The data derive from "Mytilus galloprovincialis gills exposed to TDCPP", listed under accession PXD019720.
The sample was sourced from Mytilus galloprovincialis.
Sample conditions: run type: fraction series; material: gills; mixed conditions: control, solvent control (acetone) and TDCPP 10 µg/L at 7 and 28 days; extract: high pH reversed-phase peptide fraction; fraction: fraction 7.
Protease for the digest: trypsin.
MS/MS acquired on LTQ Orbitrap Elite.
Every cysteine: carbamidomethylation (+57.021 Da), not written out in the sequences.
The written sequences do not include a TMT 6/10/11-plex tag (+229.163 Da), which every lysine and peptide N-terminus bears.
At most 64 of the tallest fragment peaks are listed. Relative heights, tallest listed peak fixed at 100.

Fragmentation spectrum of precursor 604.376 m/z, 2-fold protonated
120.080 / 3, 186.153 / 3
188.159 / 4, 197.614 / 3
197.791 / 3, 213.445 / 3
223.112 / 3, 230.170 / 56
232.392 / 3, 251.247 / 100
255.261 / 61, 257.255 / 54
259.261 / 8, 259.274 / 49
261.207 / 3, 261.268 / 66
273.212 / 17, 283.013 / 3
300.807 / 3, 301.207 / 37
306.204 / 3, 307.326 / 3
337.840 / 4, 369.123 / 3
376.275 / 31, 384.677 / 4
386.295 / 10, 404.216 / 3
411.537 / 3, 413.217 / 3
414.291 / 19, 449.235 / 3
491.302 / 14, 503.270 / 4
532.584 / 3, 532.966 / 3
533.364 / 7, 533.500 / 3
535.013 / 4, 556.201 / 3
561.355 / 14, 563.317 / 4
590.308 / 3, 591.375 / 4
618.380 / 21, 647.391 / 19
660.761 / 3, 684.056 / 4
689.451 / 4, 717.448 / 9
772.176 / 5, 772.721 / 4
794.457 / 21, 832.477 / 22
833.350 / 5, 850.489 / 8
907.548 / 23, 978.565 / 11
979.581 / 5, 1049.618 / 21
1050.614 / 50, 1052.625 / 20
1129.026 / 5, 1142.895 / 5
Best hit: ALFGVDK - 99%
Modifications: only the fixed ones | Elemental formula: C51[13C]8H96N10[15N]2O14 | Theoretical neutral mass: 1206.7378 Da | Explained intensity: 36% | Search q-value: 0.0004 | Measured neutral mass: 1206.737 Da | Stretches of unproven order: none
Peak annotations:
* 376.28 = y1
* 491.30 = y2
* 647.39 = y4
* 794.46 = y5
* 907.55 = y6
* 301.21 = b1
* 414.29 = b2
* 561.36 = b3
* 618.38 = b4
* 717.45 = b5
* 832.48 = b6
* 273.21 = a1
* 386.30 = a2
* 533.36 = a3
* 689.45 = a5
* 120.08 = Imm-F
* 230.17 = whole tag